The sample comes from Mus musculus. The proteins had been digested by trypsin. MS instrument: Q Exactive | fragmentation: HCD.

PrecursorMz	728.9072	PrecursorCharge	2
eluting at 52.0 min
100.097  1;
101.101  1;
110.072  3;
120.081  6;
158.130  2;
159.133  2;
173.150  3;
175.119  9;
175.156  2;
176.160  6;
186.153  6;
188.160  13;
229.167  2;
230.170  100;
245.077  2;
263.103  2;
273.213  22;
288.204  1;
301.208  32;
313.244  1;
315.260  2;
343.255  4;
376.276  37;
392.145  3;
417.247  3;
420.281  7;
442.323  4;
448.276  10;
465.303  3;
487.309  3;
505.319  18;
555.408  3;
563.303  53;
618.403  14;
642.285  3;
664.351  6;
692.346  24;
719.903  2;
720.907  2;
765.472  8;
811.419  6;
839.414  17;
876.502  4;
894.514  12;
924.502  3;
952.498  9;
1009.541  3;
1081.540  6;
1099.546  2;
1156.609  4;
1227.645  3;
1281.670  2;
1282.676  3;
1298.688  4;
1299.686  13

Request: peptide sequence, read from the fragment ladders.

Taking the precursor at m/z 728.9072 with its charge of 2+, we get a neutral mass of 1455.800 Da.

The y series goes from the C-terminus, and its starting value is water plus a proton (19.018):
y1 376.276: +357.258 = K(+229.16)
y2 505.319: +129.043 = E
y3 618.403: +113.084 = L/I
y4 765.472: +147.069 = F
y5 894.514: +129.042 = E
y6 1009.541: +115.027 = D
y7 1156.609: +147.068 = F
MH+ exceeds the last y ion by 300.20, corresponding to A with the terminal +229.16

b ions in order from the N-terminus, measured from a proton (1.007):
b1 301.208: +300.201 = A with the terminal +229.16
b2 448.276: +147.068 = F
b3 563.303: +115.027 = D
b4 692.346: +129.043 = E
b5 839.414: +147.068 = F
b6 952.498: +113.084 = L/I
b7 1081.540: +129.042 = E
Going from the last b ion to the whole peptide (MH+ minus water): 357.26 = K(+229.16)

The sequence assigned to this spectrum is (+229.16)-AFDEFLEK(+229.16), and its computed mass is 1455.802 Da. The mass differences alone cannot distinguish L from I.

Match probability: 99%
Fragment ions:
- immonium F, 120.081
- whole tag, 230.170
- internal DE, 245.077
- internal FD, 263.103
- a1, 273.213
- b1, 301.208
- y1, 376.276
- internal FDE, 392.145
- a2, 420.281
- b2, 448.276
- y2-H2O, 487.309
- y2, 505.319
- b3, 563.303
- y3, 618.403
- a4, 664.351
- b4, 692.346
- prec-H2O^2, 719.903
- y4, 765.472
- a5, 811.419
- b5, 839.414
- y5-H2O, 876.502
- y5, 894.514
- a6, 924.502
- b6, 952.498
- y6, 1009.541
- b7, 1081.540
- y7, 1156.609